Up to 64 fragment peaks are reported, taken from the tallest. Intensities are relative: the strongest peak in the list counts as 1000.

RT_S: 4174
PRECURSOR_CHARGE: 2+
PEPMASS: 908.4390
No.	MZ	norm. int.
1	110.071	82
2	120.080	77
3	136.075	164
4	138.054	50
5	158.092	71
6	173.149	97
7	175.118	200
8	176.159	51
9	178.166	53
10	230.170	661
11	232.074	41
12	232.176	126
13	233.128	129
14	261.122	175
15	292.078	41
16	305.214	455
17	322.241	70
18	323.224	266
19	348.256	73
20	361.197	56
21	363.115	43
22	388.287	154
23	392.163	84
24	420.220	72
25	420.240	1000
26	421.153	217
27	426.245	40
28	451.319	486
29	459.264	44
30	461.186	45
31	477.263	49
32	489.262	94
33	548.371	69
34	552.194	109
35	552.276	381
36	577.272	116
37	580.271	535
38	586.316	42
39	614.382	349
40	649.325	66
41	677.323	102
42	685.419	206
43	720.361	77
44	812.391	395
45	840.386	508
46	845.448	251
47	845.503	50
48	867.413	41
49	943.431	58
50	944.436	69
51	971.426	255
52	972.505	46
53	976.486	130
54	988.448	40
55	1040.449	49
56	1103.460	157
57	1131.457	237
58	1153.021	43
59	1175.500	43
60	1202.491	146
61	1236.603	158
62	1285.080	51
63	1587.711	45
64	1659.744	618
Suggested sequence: [+304.2071]-DC[+57.0215]PYMC[+57.0215]AYK[+304.2071] [0.99]
Elemental formula: C67[13C]14H124N14[15N]4O22S3 | Monoisotopic mass: 1814.8651 Da | Cleavages seen: 8 of 8 | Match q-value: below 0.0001 | Species: Mus musculus | Observed mass: 1814.863 Da | Residues the ladder does not order: none
Assignments: 451.319: y1, 614.382: y2, 685.419: y3, 845.448: y4, 976.486: y5, 1236.603: y7, 420.240: b1, 580.271: b2, 677.323: b3, 840.386: b4, 971.426: b5, 1131.457: b6, 1202.491: b7, 552.276: a2, 649.325: a3, 812.391: a4, 943.431: a5, 1103.460: a6, 232.074: internal C[+57.0215]A, 233.128: internal PY-CO, 261.122: internal PY, 292.078: internal MC[+57.0215], 363.115: internal MC[+57.0215]A, 392.163: internal PYM, 421.153: internal C[+57.0215]PY, 552.194: internal C[+57.0215]PYM, 136.075: imm(Y), 305.214: cleaved tag, 944.436: a5 isotope

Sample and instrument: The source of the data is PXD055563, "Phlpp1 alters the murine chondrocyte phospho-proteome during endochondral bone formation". The sample under study is from Mus musculus. The sample: material: chondrocytes; extract: total protein (unenriched); fraction: 05. The peptides come from proteins digested with trypsin. The mass spectrometer was Orbitrap Fusion Lumos.